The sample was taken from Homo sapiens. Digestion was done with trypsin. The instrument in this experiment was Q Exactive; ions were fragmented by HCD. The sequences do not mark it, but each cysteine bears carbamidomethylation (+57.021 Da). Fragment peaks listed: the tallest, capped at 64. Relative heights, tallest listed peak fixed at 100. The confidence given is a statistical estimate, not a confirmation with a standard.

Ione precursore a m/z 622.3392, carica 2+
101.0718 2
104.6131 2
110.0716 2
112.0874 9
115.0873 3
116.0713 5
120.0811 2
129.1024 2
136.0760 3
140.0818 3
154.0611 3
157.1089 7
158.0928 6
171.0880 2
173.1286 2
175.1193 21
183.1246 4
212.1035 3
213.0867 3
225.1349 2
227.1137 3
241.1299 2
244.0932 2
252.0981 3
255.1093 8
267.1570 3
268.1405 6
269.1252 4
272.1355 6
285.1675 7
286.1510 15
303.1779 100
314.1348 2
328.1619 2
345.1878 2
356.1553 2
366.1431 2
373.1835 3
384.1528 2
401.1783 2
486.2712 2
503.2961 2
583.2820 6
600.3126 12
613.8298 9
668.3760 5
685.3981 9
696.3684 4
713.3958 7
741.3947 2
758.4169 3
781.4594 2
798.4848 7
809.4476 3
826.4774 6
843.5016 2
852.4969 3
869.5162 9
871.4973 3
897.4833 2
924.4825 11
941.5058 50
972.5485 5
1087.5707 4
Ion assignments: 303.1779 y2, 941.5058 b8, 175.1193 y1, 286.1510 y2-NH3, 600.3126 b5, 924.4825 b8-NH3, 613.8298 prec-NH3++, 685.3981 a6, 112.0874 imm. R-NH3, 255.1093 b2-NH3, 713.3958 b6, 157.1089 y1-H2O, 798.4848 a7, 285.1675 y2-H2O, 583.2820 b5-NH3, 272.1355 b2, 826.4774 b7, 158.0928 y1-NH3, 972.5485 y8, 696.3684 b6-NH3, 1087.5707 y9, 809.4476 b7-NH3, 373.1835 b3, 871.4973 y7, 758.4169 y6, 356.1553 b3-NH3, 486.2712 b4, 101.0718 imm. Q, 401.1783 y3-NH3, 345.1878 a3, 244.0932 int(DQ), 741.3947 y6-NH3
Plausible peptides: {"RDTINLLDQR": "99%"}
Modified residues: none
Calculated monoisotopic mass: 1242.6680 Da
Mass error: -3.4 ppm
Cleavages seen: 9 of 9
From protein: Golgi membrane protein 1 (GOLM1, Q8NBJ4)
Location: 385-394
Protein's organism: Homo sapiens
Observed mass: 1242.664 Da